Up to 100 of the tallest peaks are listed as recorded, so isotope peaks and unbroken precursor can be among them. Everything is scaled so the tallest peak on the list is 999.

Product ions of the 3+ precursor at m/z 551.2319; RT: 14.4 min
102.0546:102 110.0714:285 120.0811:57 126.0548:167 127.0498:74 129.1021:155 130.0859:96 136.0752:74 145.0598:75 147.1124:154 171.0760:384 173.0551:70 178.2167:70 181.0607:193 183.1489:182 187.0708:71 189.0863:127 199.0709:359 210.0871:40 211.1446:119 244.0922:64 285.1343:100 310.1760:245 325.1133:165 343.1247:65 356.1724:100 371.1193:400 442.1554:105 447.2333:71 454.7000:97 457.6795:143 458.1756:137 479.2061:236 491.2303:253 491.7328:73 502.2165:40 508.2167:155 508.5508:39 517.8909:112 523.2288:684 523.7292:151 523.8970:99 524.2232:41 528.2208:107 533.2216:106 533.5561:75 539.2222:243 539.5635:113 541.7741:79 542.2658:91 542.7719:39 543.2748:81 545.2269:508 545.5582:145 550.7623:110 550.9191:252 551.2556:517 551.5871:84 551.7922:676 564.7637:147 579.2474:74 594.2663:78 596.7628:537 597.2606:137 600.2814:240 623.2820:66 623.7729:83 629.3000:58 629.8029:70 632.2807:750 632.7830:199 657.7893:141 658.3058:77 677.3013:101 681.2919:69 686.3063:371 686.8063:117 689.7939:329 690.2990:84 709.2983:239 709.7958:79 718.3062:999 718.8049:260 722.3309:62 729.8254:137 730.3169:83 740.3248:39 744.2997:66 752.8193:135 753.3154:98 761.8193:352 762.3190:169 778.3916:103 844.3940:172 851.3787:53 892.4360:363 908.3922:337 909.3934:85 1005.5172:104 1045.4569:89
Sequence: ESGDAFHGEQM[Oxidation]HYK, 0.99
Mods: oxidation on M11 | Error: +0.4 ppm | Neutral mass: 1650.674 Da | Specificity: one end was not made by the enzyme | Residues the ladder does not order: none
Fragment ions: 102.05 [a1+]; 110.07 [H immonium]; 120.08 [F immonium]; 127.05 [int SG-H2O]; 129.10 [y1-H2O+]; 130.09 [y1-NH3+]; 136.08 [Y immonium]; 145.06 [int SG]; 147.11 [y1+]; 173.06 [int GD]; 187.07 [int DA]; 189.09 [a2+]; 199.07 [b2-H2O+]; 244.09 [int GDA]; 285.13 [int FH]; 310.18 [y2+]; 356.17 [int AFH]; 371.12 [b4-H2O+]; 442.16 [b5-H2O+]; 447.23 [y3+]; 454.70 [y7++]; 479.21 [y12+++]; 491.23 [y8-CH4SO++]; 491.73 [y8-CH4SO++ 13C]; 508.22 [y13+++]; 508.55 [y13+++ 13C]; 523.23 [y8++]; 523.73 [y8++ 13C]; 524.22 [y8++ 13C2]; 545.23 [parent-H2O+++]; 545.56 [parent-H2O+++ 13C]; 564.76 [y9-CH4SO++]; 594.27 [y4+]; 596.76 [y9++]; 597.26 [y9++ 13C]; 600.28 [y10-CH4SO++]; 623.28 [y10-H2O++]; 623.77 [y10-NH3++]; 632.28 [y10++]; 632.78 [y10++ 13C]; 657.79 [y11-CH4SO++]; 686.31 [y12-CH4SO++]; 686.81 [y12-CH4SO++ 13C]; 689.79 [y11++]; 690.30 [y11++ 13C]; 709.30 [y12-H2O++]; 709.80 [y12-H2O++ 13C]; 718.31 [y12++]; 718.80 [y12++ 13C]; 722.33 [y5+]; 729.83 [y13-CH4SO++]; 730.32 [y13-CH4SO++ 13C]; 744.30 [b7+]; 752.82 [y13-H2O++]; 753.32 [y13-H2O++ 13C]; 761.82 [y13++]; 762.32 [y13++ 13C]; 844.39 [y7-CH4SO+]; 851.38 [y6+]; 908.39 [y7+]; 909.39 [y7+ 13C]; 1045.46 [y8+]

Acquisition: Sample conditions: run type: standard; material: synthetic tryptic peptide pool. Which instrument and fragmentation? Orbitrap Fusion ETD and HCD. Source: synthetic peptides.